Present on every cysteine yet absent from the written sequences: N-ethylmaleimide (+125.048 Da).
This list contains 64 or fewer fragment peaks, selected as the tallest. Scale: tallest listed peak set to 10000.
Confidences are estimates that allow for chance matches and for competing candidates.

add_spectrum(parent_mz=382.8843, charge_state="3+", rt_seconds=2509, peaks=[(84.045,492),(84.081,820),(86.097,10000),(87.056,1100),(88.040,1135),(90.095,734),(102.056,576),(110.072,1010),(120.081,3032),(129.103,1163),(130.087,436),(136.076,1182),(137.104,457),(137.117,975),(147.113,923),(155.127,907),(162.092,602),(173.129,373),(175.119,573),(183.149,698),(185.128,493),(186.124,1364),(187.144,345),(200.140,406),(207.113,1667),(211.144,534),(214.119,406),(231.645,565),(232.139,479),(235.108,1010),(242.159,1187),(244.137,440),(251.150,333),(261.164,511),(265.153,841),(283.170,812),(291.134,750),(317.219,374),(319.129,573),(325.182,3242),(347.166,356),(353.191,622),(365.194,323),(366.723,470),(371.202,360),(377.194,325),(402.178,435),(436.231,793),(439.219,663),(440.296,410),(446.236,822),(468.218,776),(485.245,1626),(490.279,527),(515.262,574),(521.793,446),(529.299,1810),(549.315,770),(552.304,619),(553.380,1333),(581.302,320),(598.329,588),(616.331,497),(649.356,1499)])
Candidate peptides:
#1 NLHAILNESK(+8), probability 0.99
Modifications: a heavy SILAC label on K10
Formula: C43[13C]6H83N13[15N]2O16
Precursor error: +2.3 ppm
Matched intensity: 38%
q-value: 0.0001
Protein match: LD45266p (Dmel\CG1575, Q9W3K4)
Protein positions: 273-282
Measured neutral mass: 1145.631 Da
Assignments:
84.045 → immonium E-H2O
86.097 → immonium L/I
87.056 → a1
102.056 → immonium E
110.072 → immonium H
137.117 → y1-H2O
155.127 → y1
200.140 → a2
242.159 → y2
353.191 → y3-H2O
365.194 → b3
371.202 → y3
436.231 → b4
468.218 → y4-NH3
485.245 → y4
549.315 → b5
581.302 → y5-NH3
598.329 → y5

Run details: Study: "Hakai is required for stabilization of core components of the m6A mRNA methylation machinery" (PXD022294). Organism(s): Drosophila melanogaster. Recorded for this sample: strain: S2R+; material: cells; silac mix: Hakai knockdown (heavy) vs lacZ control knockdown (light), forward. Enzyme: trypsin. Acquisition details: instrument Q Exactive Plus, fragmentation HCD.